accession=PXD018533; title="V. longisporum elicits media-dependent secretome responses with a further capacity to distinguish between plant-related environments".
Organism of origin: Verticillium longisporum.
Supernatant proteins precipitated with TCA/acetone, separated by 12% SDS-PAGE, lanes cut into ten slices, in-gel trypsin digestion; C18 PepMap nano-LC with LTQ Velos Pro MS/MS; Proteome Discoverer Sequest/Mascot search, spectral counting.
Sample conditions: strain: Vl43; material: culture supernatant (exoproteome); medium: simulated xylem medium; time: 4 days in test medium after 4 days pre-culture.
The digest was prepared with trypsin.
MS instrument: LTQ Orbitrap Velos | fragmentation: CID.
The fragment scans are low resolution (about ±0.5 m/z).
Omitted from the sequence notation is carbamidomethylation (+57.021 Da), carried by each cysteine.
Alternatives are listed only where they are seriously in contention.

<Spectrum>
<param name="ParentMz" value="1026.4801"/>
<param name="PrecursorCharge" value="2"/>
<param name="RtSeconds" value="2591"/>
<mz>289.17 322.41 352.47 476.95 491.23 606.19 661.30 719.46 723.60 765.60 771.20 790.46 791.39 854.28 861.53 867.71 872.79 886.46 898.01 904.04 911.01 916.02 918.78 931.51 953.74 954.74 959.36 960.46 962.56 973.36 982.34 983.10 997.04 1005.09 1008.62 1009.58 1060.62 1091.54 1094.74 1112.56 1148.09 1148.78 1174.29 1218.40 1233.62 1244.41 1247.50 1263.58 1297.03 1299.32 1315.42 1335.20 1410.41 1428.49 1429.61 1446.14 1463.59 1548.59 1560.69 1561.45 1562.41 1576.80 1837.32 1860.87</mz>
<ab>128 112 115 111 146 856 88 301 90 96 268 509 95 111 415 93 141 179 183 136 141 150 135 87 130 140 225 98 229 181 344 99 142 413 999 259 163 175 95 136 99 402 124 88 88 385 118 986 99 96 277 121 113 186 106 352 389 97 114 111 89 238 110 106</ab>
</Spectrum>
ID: ASVSMITVDGETAALDSDNR
Posterior probability: 99%
Mods: none
Elemental formula: C82H138N24O35S
Monoisotopic mass: 2050.9477 Da
Precursor error: -1.0 ppm
Intensity explained: 40%
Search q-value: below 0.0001
Neutral mass: 2050.946 Da
Residues the ladder does not order: A1-V3, S4-M5, T7-V8, S17-D18, N19-R20
Peak annotations: {"289.17": "y2", "491.23": "y4", "606.19": "y5", "719.46": "y6", "790.46": "y7", "791.39": "y7 isotope", "861.53": "y8", "886.46": "b9-H2O", "898.01": "y17²⁺", "962.56": "y9", "1091.54": "y10", "1148.78": "y11", "1263.58": "y12", "1463.59": "y14", "1576.80": "y15", "1860.87": "b19-NH3"}